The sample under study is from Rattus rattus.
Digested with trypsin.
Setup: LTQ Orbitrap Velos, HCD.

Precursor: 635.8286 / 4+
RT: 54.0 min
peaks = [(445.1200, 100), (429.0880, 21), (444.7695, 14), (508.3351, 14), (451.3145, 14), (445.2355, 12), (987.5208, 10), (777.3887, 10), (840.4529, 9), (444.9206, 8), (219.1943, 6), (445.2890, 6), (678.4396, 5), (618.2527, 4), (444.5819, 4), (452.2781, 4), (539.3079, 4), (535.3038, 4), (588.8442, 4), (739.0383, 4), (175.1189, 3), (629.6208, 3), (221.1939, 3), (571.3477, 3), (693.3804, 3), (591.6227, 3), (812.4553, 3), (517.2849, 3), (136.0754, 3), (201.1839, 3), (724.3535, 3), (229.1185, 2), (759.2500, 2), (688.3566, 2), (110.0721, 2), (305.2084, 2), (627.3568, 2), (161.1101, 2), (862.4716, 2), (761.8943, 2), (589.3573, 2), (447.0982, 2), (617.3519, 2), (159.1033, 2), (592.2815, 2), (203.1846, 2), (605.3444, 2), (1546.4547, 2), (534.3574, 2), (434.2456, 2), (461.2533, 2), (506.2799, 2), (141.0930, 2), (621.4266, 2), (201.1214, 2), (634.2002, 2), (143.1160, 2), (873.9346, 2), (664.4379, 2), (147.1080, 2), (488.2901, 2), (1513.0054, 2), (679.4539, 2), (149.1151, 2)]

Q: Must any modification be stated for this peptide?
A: Yes, it is modified: an iTRAQ 8-plex tag on the N-terminus, oxidation on M12 and an iTRAQ 8-plex tag on K19.

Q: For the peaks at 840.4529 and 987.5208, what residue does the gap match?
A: Gap: 147.0679 | Match: phenylalanine (F) | Residue mass: 147.0684

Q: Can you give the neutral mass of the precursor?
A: Computed: 2539.285 Da. Method: (m/z − 1.00728) × 4.

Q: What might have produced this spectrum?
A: [+304.2054]-FSPGFFPGTGDM[+15.9949]SDVGLGK[+304.2054] (secure, 99%)

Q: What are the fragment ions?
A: 508.3351 [y2], 451.3145 [y1], 987.5208 [b6], 777.3887 [y13^2], 840.4529 [b5], 678.4396 [y4], 452.2781 [b1], 539.3079 [b2], 693.3804 [b4], 812.4553 [a5], 305.2084 [whole tag], 621.4266 [y3], 679.4539 [y4 M+1]

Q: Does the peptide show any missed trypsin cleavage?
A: No.

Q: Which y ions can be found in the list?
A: y1, y2, y3, y4 and y13.

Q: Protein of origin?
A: Histone deacetylase 8 (Hdac8, B1WC68, Rattus norvegicus), residues 203 to 221.

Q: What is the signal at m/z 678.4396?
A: For m/z 678.4396, the assignment is y4: the last 4 residues (GLGK), charge 1+.